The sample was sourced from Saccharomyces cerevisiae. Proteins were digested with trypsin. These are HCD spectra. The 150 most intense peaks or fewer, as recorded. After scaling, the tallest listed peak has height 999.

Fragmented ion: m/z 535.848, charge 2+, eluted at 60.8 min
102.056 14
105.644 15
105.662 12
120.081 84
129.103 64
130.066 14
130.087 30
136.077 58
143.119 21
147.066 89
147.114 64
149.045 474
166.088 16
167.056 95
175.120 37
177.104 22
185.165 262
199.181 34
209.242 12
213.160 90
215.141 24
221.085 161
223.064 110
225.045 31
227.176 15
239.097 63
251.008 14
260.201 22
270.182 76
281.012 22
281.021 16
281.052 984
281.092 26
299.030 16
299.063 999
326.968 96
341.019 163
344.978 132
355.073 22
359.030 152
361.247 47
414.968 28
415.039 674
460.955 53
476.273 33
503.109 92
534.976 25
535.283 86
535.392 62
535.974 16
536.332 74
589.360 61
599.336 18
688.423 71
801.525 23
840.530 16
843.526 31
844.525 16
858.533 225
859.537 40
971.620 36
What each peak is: 147.114 is y1 | 260.201 is y2 | 361.247 is y3 | 476.273 is y4 | 589.360 is y5 | 688.423 is y6 | 858.533 is y8 | 971.620 is y9 | 213.160 is b2 | 270.182 is b3 | 129.103 is y1-H2O | 130.087 is y1-NH3 | 840.530 is y8-H2O | 185.165 is a2 | 859.537 is y8 isotope
Top candidate: VIGIVLDTLK
How sure: very high
PTMs: none; Chemical formula: C50H91N11O14; Calculated mass: 1069.6747 Da; Bond coverage: 9 of 9; Protein: ATP-dependent permease MDL2, mitochondrial (MDL2, P33311); Residues: 139-148; Protein's organism: Saccharomyces cerevisiae; Neutral mass: 1069.681 Da